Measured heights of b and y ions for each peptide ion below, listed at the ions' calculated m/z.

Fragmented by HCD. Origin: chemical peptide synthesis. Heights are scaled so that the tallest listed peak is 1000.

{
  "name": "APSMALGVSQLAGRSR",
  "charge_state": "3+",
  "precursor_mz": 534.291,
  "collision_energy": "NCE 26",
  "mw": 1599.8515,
  "mz": [169.097,175.119,256.129,387.170,437.746,458.207,487.281,515.791,571.291,572.333,607.852,673.372,716.888,765.414],
  "height": [126,11,63,53,32,32,42,337,32,337,463,274,1000,116],
  "label": ["b2","y1","b3","b4","y8^2","b5","y9^2","y10^2","b6","y11^2","y12^2","y13^2","y14^2","y15^2"]
}

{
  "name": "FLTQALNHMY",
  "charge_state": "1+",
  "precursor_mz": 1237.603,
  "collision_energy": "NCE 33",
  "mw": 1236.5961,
  "mz": [261.160,313.122,362.207,450.181,490.266,561.303,564.224,674.387,677.308,748.345,788.430,876.403,925.489,977.451,1056.530],
  "height": [200,70,100,790,90,520,560,230,290,260,170,60,1000,200,500],
  "label": ["b2","y2","b3","y3","b4","b5","y4","b6","y5","y6","b7","y7","b8","y8","b9"]
}

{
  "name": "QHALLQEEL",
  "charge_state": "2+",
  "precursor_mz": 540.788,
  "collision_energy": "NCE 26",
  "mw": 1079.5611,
  "mz": [132.102,261.145,266.125,337.162,346.198,390.187,410.719,450.246,475.241,518.246,563.330,691.389,820.431,949.474],
  "height": [731,212,115,212,308,154,596,346,365,115,885,942,1000,596],
  "label": ["y1","y2","b2","b3","b6^2","y3","b7^2","b4","b8^2","y4","b5","b6","b7","b8"]
}

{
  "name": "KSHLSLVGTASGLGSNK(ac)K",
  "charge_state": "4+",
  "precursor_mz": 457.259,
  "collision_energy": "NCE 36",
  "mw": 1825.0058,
  "mz": [147.113,216.134,317.218,333.700,353.193,383.235,411.745,431.261,462.269,466.277,497.788,518.293,553.309,575.315,666.393,688.399,745.420,765.462,822.483,923.531],
  "height": [230,20,380,40,50,100,120,200,140,50,30,210,90,1000,160,40,50,150,50,40],
  "label": ["y1","b2","y2","b6^2","b3","b7^2","b8^2","y3","b9^2","b4","b10^2","y4","b5","y5","b6","y6","y7","b7","b8","b9"]
}

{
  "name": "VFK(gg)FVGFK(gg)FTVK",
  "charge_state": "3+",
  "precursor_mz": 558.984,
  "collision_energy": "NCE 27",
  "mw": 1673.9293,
  "mz": [147.113,246.181,247.144,318.679,347.229,368.213,368.721,442.255,470.766,489.282,494.297,520.300,591.327,593.835,636.350,664.861,714.904,735.419,736.435,764.919,788.438,792.440,883.504,939.509,940.525,1039.594,1186.662],
  "height": [150,80,190,10,90,20,60,140,220,240,250,70,50,80,170,10,1000,110,290,20,660,80,150,40,550,150,110],
  "label": ["y1","y2","b2","b4^2","y3","b5^2","y5^2","y6^2","y7^2","b3","y4","y8^2","b8^2","y9^2","b4","b9^2","y10^2","b5","y5","b11^2","y11^2","b6","y6","b7","y7","y8","y9"]
}

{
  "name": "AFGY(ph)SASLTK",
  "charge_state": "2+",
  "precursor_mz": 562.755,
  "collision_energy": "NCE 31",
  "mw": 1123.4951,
  "mz": [147.113,219.113,248.160,276.134,361.245,448.277,453.702,519.164,519.314,527.236,606.196,606.346,849.375,906.397,1053.465],
  "height": [70,210,100,60,60,100,120,20,50,350,20,190,120,1000,30],
  "label": ["y1","b2","y2","b3","y3","y4","y8^2","b4","y5","y9^2","b5","y6","y7","y8","y9"]
}

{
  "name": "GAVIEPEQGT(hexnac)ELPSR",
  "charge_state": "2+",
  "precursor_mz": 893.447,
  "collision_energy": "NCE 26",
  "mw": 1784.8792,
  "mz": [228.134,341.218,359.204,470.261,472.288,567.314,601.330,658.820,696.356,723.341,779.883,824.415,881.436,905.457,962.479,1090.537,1219.580,1316.633,1427.690,1445.675,1558.760],
  "height": [440,330,310,540,80,10,40,220,10,40,10,60,10,10,70,40,20,1000,20,230,30],
  "label": ["b3","b4","y3","b5","y4","b6","y5","y10^2","b7","y11^2","y12^2","b8","b9","y6","y7","y8","y9","y10","b12","y11","y12"]
}

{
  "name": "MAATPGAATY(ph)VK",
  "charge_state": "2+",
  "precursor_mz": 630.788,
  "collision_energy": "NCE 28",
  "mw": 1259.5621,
  "mz": [147.113,203.085,274.122,375.170,443.707,489.211,494.231,590.259,661.296,732.333,789.354,886.407,987.455,1058.492,1129.529],
  "height": [30,190,230,160,350,20,100,50,70,30,120,1000,70,90,30],
  "label": ["y1","b2","b3","b4","y8^2","y3","y9^2","y4","y5","y6","y7","y8","y9","y10","y11"]
}

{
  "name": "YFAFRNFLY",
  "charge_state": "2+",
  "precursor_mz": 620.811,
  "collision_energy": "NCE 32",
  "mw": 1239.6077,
  "mz": [182.081,295.165,311.139,382.176,685.346,712.378,799.389,859.446,930.483,946.457,1059.541,1077.552],
  "height": [200,90,200,30,30,70,160,220,1000,220,120,220],
  "label": ["y1","y2","b2","b3","b5","y5","b6","y6","y7","b7","b8","y8"]
}

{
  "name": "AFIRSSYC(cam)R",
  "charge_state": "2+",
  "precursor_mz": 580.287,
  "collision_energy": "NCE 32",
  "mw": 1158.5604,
  "mz": [175.119,219.113,332.197,335.150,414.693,471.235,488.298,498.213,544.769,585.245,662.362,672.277,825.425,941.462,985.456],
  "height": [1000,700,90,90,110,140,200,70,230,250,120,990,590,30,390],
  "label": ["y1","b2","b3","y2","y6^2","y7^2","b4","y3","y8^2","y4","b6","y5","b7","y7","b8"]
}

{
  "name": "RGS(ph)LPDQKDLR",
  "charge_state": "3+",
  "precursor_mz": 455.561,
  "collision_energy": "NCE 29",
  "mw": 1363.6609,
  "mz": [175.119,214.130,266.166,288.203,330.195,381.128,403.230,436.235,492.777,494.212,531.325,539.240,659.383,706.292,774.410,834.351,871.463],
  "height": [130,100,60,1000,170,50,390,160,30,60,250,70,170,240,180,30,60],
  "label": ["y1","b2","y4^2","y2","y5^2","b3","y3","y7^2","y8^2","b4","y4","b9^2","y5","b6","y6","b7","y7"]
}

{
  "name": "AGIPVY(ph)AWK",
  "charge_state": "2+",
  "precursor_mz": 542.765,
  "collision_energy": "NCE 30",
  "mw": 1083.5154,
  "mz": [129.066,147.113,242.150,333.192,404.229,422.194,478.736,647.259,746.327,843.380],
  "height": [10,40,40,20,20,1000,10,140,90,640],
  "label": ["b2","y1","b3","y2","y3","y6^2","y7^2","y4","y5","y6"]
}

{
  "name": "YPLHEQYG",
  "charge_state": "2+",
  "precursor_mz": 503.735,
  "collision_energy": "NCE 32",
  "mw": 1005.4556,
  "mz": [239.103,261.123,320.658,367.161,374.207,384.687,422.203,511.266,633.263,640.309,746.347,768.367,843.400],
  "height": [870,130,70,50,30,410,240,220,270,360,140,1000,490],
  "label": ["y2","b2","b5^2","y3","b3","b6^2","y7^2","b4","y5","b5","y6","b6","y7"]
}

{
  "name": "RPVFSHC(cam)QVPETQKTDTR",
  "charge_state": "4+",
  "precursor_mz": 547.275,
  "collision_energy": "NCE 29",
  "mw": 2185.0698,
  "mz": [276.167,362.698,425.225,442.713,488.237,492.241,506.743,538.273,556.277,587.330,587.807,620.336,637.644,651.836,669.325,724.389,731.851,783.878,800.381,1075.538,1111.547],
  "height": [1000,62,125,125,62,250,375,438,625,125,125,188,750,62,250,125,188,62,125,62,62],
  "label": ["y2","b6^2","y7^2","b7^2","y12^3","y4","b8^2","y9^2","b9^2","b5","y10^2","y5","b16^3","y11^2","b11^2","b6","y12^2","b13^2","y13^2","y9","b9"]
}